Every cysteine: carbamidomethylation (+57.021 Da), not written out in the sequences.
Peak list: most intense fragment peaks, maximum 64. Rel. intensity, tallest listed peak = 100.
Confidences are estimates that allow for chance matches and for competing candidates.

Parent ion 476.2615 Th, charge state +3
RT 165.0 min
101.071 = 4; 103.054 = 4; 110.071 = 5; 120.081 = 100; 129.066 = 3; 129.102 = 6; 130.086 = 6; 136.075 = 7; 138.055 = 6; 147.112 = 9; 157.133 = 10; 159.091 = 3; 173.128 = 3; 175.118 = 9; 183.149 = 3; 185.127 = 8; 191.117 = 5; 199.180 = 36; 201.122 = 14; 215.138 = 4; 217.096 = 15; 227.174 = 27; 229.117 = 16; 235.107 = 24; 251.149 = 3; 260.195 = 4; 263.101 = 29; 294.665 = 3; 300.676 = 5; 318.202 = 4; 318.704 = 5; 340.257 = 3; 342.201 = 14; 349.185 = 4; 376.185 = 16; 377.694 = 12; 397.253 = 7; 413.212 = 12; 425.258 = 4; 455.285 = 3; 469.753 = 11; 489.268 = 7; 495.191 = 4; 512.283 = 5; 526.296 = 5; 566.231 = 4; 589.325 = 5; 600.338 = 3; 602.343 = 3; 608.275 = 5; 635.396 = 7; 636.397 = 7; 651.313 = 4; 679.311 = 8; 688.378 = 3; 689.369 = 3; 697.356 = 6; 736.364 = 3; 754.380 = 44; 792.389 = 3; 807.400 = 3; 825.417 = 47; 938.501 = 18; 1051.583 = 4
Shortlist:
1. FDILLAGGQDHLK [firm, 99%]
Formula: C65H103N17O19 | Mass error: +0.7 ppm | Share of listed intensity explained: 79%
Marked peaks:
120.08: imm(F)
825.42: y8
754.38: y7
199.18: internal IL-CO
263.10: b2
227.17: internal IL
235.11: a2
938.50: y9
376.19: b3
229.12: internal DI
342.20: internal DIL
201.12: internal DI-CO
413.21: y8++
377.69: y7++
469.75: y9++
157.13: internal LA-CO
147.11: y1
185.13: internal LA
397.25: y3
489.27: b4
697.36: y6
130.09: y1-NH3
129.10: y1-H2O
512.28: y4
110.07: imm(H)
526.30: y10++
349.19: y6++
101.07: imm(Q)
1051.58: y10
260.20: y2
455.29: internal DILL
129.07: internal AG
807.40: y8-H2O
736.36: y7-H2O
340.26: internal ILL
251.15: internal HL

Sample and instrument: The sample: organism: Synechococcus; treatment: cyanophage infection. The proteins had been digested by trypsin. Acquisition: HCD on Q Exactive.